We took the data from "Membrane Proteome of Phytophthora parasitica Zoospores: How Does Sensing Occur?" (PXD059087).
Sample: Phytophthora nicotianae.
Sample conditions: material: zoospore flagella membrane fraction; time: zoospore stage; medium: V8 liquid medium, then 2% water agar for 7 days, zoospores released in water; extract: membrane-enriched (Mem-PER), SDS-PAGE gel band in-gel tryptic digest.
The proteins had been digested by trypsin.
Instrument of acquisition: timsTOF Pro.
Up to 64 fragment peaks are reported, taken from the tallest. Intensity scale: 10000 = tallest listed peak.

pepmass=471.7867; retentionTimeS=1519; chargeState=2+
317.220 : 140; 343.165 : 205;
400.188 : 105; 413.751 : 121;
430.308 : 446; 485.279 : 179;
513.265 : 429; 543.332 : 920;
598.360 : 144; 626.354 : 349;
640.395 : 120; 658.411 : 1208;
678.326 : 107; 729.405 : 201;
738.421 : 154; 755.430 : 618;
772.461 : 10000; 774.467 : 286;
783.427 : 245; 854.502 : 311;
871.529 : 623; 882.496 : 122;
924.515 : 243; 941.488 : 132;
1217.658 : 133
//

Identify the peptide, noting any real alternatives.
  AVNDLIGIK [99%]

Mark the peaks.
* 317.220 = y3
* 343.165 = int(NDL)
* 400.188 = b4
* 430.308 = y4
* 513.265 = b5
* 598.360 = a6
* 626.354 = b6
* 640.395 = y6-H2O
* 658.411 = y6
* 755.430 = y7-NH3
* 772.461 = y7
* 854.502 = y8-NH3
* 871.529 = y8